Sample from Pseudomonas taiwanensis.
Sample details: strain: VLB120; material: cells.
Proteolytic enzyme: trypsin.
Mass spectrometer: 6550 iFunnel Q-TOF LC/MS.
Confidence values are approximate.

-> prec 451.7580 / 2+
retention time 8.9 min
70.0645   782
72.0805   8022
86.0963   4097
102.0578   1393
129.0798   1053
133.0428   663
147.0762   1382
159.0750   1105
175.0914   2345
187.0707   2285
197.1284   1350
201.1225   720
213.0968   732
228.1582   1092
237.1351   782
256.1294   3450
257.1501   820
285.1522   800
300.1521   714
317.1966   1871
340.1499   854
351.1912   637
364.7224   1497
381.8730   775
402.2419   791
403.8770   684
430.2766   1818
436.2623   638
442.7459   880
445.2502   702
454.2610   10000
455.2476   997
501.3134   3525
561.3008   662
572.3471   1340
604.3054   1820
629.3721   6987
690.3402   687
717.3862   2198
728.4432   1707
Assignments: [(72.08, "Imm-V"), (86.10, "Imm-L/I"), (147.08, "a2"), (256.13, "b3-H2O"), (317.20, "y3"), (364.72, "y8 2+"), (430.28, "y4"), (442.75, "p-H2O 2+"), (501.31, "y5"), (572.35, "y6"), (629.37, "y7"), (728.44, "y8")]
Proposed peptides:
  SSVGAAIAAR, 0.90
Modifications: none
Mass error: +3.7 ppm
Share of listed intensity explained: 49%
Observed mass: 901.501 Da